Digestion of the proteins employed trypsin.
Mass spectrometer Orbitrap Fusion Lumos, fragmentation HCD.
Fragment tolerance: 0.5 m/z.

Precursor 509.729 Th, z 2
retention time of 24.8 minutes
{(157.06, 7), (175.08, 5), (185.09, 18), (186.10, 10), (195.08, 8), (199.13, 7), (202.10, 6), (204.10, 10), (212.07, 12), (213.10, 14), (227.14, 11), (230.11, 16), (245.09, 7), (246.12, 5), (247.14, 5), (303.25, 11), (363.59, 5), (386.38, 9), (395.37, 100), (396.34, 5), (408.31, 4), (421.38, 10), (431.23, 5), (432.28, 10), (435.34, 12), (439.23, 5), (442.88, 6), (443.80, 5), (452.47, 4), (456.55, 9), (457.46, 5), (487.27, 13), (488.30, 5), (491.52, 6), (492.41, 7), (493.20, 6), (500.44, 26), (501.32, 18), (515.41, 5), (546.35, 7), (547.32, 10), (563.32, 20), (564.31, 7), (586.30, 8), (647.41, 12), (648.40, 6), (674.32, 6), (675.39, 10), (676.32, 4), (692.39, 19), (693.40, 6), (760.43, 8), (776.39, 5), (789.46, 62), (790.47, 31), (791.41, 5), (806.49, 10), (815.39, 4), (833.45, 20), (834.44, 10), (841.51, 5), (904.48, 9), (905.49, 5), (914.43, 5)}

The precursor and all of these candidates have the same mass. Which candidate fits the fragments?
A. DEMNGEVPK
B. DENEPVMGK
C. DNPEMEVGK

C = DNPEMEVGK. The matched b and y ions number 4 for A, 5 for B and 11 for C.

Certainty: high
Labelled peaks:
* 202.10 = a2
* 204.10 = y2
* 212.07 = b2-H2O
* 213.10 = b2-NH3
* 230.11 = b2
* 303.25 = y3
* 386.38 = y7-H2O++
* 395.37 = y7++
* 432.28 = y4
* 439.23 = b4-NH3
* 546.35 = y5-NH3
* 563.32 = y5
* 564.31 = y5 isotope
* 674.32 = y6-H2O
* 692.39 = y6
* 693.40 = y6 isotope
* 789.46 = y7
* 790.47 = y7 isotope
* 815.39 = b7